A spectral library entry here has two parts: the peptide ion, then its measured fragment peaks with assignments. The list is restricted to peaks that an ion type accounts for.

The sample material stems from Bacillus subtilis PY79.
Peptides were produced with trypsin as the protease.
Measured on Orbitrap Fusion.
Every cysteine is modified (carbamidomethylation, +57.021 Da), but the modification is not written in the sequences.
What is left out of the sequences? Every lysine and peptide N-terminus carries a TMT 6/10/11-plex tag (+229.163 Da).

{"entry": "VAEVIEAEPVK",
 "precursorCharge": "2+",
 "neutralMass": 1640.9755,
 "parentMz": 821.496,
 "masses": [201.087, 230.171, 243.134, 300.156, 301.244, 329.239, 372.282, 376.277, 400.277, 475.345, 501.325, 529.320, 572.399, 600.394, 628.388, 683.431, 701.441, 713.478, 741.473, 772.479, 842.519, 870.515, 883.511, 901.521, 941.552, 1014.605, 1042.599, 1070.594, 1113.673, 1242.714, 1313.752, 1641.984],
 "heights": [5, 95, 3, 6, 31, 40, 5, 56, 29, 7, 19, 98, 100, 15, 68, 11, 13, 5, 36, 19, 7, 53, 5, 18, 33, 17, 5, 32, 8, 4, 10, 46],
 "ion": ["int. AE", "whole tag", "int. IE", "int. AEV", "a1", "b1", "a2", "y1", "b2", "y2", "a3", "b3", "y3", "a4", "b4", "y4-H2O", "y4", "a5", "b5", "y5", "a6", "b6", "y6-H2O", "y6", "b7", "y7", "a8", "b8", "y8", "y9", "y10", "precursor"]}
Estimated probability: 99%

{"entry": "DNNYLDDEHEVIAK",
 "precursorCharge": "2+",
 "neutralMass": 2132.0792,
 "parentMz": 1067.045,
 "masses": [110.071, 230.171, 249.099, 267.110, 345.199, 376.277, 396.154, 431.247, 447.315, 459.242, 511.181, 545.291, 560.400, 573.287, 659.470, 708.356, 736.351, 788.514, 849.440, 925.572, 947.439, 964.465, 1054.622, 1062.469, 1079.491, 1180.538, 1208.535],
 "heights": [35, 100, 11, 25, 42, 64, 9, 12, 67, 20, 11, 27, 50, 56, 30, 51, 46, 23, 23, 11, 9, 54, 12, 10, 73, 13, 66],
 "ion": ["immonium H", "whole tag", "int. EH-H2O", "int. EH", "b1", "y1", "int. EHE", "a2", "y2", "b2", "int. DEHE", "a3", "y3", "b3", "y4", "a4", "b4", "y5", "b5", "y6", "b6-NH3", "b6", "y7", "b7-NH3", "b7", "a8", "b8"]}
Estimated probability: 99%

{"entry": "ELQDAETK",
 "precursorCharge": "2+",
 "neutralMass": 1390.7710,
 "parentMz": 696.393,
 "masses": [230.171, 331.219, 359.214, 376.277, 444.303, 472.299, 477.325, 572.363, 588.357, 600.358, 606.369, 677.406, 715.385, 758.425, 786.422, 792.433, 887.471, 902.480, 903.465, 915.465, 920.492, 1016.513, 1033.574],
 "heights": [91, 30, 72, 34, 13, 32, 43, 9, 4, 25, 17, 59, 100, 3, 24, 26, 12, 4, 7, 40, 18, 14, 26],
 "ion": ["whole tag", "a1", "b1", "y1", "a2", "b2", "y2", "a3", "y3-H2O", "b3", "y3", "y4", "b4", "a5", "b5", "y5", "a6", "y6-H2O", "y6-NH3", "b6", "y6", "b7", "y7"]}
Estimated probability: 99%

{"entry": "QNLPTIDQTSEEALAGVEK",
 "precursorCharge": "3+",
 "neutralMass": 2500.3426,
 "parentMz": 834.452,
 "masses": [217.082, 230.171, 244.093, 376.276, 427.220, 472.272, 505.319, 557.362, 585.357, 604.388, 661.409, 732.446, 765.445, 783.457, 845.530, 868.545, 878.527, 896.540, 916.565, 1011.568, 1139.624, 1222.656, 1240.670],
 "heights": [9, 74, 13, 75, 13, 26, 55, 18, 100, 15, 92, 55, 20, 45, 22, 10, 20, 56, 10, 51, 28, 19, 35],
 "ion": ["int. SE", "whole tag", "int. DQ", "y1", "int. PTID", "b2", "y2", "a3", "b3", "y3", "y4", "y5", "b5-H2O", "b5", "y6", "a6", "b6-H2O", "b6", "y7", "b7", "b8", "b9-H2O", "b9"]}
Estimated probability: 99%

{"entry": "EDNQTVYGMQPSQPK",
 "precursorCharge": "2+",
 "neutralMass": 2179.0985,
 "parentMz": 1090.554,
 "masses": [230.171, 295.141, 313.151, 331.219, 359.214, 376.276, 473.329, 474.241, 560.289, 584.363, 588.284, 601.389, 688.348, 716.343, 785.473, 789.395, 799.379, 817.390, 888.464, 896.509, 898.448, 916.458, 1051.524, 1079.521, 1101.592, 1119.522, 1136.542, 1267.584, 1395.640, 2180.109],
 "heights": [42, 4, 5, 7, 11, 14, 100, 38, 4, 11, 16, 4, 16, 31, 39, 14, 23, 42, 11, 7, 13, 29, 4, 16, 5, 5, 20, 10, 6, 7],
 "ion": ["whole tag", "int. QPS-H2O", "int. QPS", "a1", "b1", "y1", "y2", "b2", "a3", "y3-NH3", "b3", "y3", "a4", "b4", "y5", "a5", "b5-H2O", "b5", "a6", "y6-NH3", "b6-H2O", "b6", "a7", "b7", "y8", "b8-NH3", "b8", "b9", "b10", "precursor"]}
Estimated probability: 99%